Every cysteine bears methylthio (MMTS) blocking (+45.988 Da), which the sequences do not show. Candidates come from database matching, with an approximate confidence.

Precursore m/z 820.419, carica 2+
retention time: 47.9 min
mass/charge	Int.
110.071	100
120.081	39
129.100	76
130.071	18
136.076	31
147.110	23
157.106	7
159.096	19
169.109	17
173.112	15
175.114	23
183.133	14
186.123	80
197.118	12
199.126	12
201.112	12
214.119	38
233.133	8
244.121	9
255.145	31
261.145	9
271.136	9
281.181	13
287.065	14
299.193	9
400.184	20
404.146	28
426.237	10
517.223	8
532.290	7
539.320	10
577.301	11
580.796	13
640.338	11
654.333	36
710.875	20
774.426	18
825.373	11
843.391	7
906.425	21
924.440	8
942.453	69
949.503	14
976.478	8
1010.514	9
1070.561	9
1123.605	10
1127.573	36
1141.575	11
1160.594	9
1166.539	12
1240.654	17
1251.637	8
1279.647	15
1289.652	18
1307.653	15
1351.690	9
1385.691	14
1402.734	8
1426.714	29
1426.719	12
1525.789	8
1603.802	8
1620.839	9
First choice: NVGELGKPNTLICHV (confidence 99%)
PTMs: only the fixed ones; Calculated mass: 1638.8222 Da; Backbone bonds with an ion: 11 of 14; Neutral mass: 1638.823 Da; Peptide ends: one end was not made by the enzyme; Residues whose order the peaks leave open: P8-T10, H14-V15
Labelled peaks:
110.071,immonium H
186.123,a2
214.119,b2
255.145,y2
271.136,b3
287.065,internal CH
400.184,b4
404.146,y3
426.237,internal PNTL
517.223,y4
539.320,internal PNTLI
924.440,y8-H2O
942.453,y8
1010.514,b10
1070.561,y9
1123.605,b11
1127.573,y10
1240.654,y11
1351.690,y12-H2O
1385.691,b13
1426.719,y13
1525.789,y14

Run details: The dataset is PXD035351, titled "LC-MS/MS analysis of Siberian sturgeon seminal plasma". Material from Acipenser baerii was analysed. The digesting enzyme was trypsin. The instrument was Orbitrap Exploris 480.